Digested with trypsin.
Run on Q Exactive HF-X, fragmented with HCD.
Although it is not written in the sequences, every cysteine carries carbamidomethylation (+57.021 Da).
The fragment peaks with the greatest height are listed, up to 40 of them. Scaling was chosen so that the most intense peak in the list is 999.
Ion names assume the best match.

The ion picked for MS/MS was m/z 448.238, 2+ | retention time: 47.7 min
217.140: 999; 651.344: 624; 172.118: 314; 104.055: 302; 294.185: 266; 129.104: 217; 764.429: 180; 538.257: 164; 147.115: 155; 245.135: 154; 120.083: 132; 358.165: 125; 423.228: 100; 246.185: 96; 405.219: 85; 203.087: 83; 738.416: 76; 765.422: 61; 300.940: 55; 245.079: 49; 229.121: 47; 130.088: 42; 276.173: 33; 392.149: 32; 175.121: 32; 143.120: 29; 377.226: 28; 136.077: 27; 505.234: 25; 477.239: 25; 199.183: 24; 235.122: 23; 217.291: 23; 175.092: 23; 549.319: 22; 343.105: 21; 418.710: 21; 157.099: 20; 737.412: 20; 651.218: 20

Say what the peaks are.
ion	m/z
a_2	217.140
y_5	651.344
immonium M	104.055
y_2	294.185
y_1-H2O	129.104
y_6	764.429
y_4	538.257
y_1	147.115
b_2	245.135
immonium F	120.083
int IDE	358.165
y_3	423.228
y_3-H2O	405.219
int DE	245.079
int ID	229.121
y_1-NH3	130.088
y_2-H2O	276.173
int DEF	392.149
int IDEF	505.234

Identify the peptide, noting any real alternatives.
- MIIDEFK (confidence 99%)

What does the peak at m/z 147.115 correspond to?
m/z 147.115 is labelled y_1, which refers to the last residue (K), charge 1+.

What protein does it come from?
3-oxoacyl-ACP reductase (RAK27_14920, A0AAW9JWG1, Carnobacterium maltaromaticum), residues 1 to 7.